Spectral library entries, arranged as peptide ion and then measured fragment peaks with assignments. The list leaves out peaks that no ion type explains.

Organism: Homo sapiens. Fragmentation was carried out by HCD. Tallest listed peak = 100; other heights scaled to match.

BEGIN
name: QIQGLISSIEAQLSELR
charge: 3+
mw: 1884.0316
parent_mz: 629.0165
ProductMz  Rel. Int.  label
101.071    14         a1+
102.055    16         imm(E)
173.128    13         internal-IS-CO
175.119    25         y1+
200.103    17         internal-AQ
201.123    10         internal-IS
214.155    17         a2+
242.149    13         b2+
243.134    13         internal-IE
288.202    45         y2+
299.171    12         internal-IQG
353.181    11         b3-NH3+
364.208    9          y6-H2O++
410.202    31         b4-NH3+
412.254    8          internal-IQGL
417.245    19         y3+
504.277    100        y4+
522.302    11         b5-H2O+
523.285    24         b5-NH3+
540.313    38         b5+
617.361    73         y5+
635.386    8          b6-H2O+
636.371    12         b6-NH3+
653.397    19         b6+
722.419    8          b7-H2O+
728.393    15         y6-NH3+
745.419    54         y6+
809.451    23         b8-H2O+
816.456    72         y7+
827.461    9          b8+
927.488    13         y8-H2O+
945.498    73         y8+
1232.643   8          y11+
END
Confidence: 99%

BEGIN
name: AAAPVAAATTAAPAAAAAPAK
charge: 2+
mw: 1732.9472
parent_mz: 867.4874
ProductMz  Rel. Int.  label
143.082    19         b2+
169.098    21         internal-AP
169.134    56         internal-PV-CO
197.130    46         internal-PV
200.140    22         y2-H2O+
214.120    24         b3+
240.136    19         internal-AAP
268.167    85         internal-APV
285.157    22         internal-AAAA
311.173    39         b4+
315.204    59         y3+
339.205    85         internal-AAPV
382.211    22         internal-PAAAA
382.247    29         a5+
386.241    29         y4+
410.242    91         b5+
453.248    39         internal-PAAAAA
481.279    77         b6+
552.317    58         b7+
623.355    24         b8+
760.930    19         y18++
767.445    95         y9+
838.484    64         y10+
909.521    66         y11+
1010.570   59         y12+
1111.618   100        y13+
1182.656   85         y14+
1253.691   62         y15+
1324.732   47         y16+
END
Confidence: 99%